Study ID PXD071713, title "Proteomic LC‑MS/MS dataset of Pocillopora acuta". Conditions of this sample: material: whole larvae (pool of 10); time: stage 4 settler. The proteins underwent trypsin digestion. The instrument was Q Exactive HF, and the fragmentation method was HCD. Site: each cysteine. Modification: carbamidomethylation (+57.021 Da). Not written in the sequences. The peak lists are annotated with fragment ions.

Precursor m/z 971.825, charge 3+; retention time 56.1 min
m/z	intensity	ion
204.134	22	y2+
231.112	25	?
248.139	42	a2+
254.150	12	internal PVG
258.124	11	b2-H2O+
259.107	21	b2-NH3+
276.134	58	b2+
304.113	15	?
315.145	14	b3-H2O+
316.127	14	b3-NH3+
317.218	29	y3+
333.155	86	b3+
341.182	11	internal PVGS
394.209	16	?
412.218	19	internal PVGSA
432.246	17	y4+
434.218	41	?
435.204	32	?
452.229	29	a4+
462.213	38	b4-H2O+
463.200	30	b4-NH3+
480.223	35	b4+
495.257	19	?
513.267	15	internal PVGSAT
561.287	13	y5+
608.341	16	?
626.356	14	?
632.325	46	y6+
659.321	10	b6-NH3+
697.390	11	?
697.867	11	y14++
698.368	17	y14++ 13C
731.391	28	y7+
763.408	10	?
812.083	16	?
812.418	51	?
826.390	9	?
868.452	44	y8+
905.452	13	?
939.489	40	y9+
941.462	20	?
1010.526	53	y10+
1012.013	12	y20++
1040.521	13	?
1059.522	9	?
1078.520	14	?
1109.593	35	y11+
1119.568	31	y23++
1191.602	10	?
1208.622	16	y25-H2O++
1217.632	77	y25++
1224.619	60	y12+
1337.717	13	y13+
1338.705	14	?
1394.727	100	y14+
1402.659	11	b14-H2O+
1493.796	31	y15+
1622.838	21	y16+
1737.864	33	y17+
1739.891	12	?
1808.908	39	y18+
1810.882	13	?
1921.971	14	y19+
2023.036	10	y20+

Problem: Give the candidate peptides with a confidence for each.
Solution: QFGFPVGSATLADEVGIDVAAHVAEDLGK - 0.99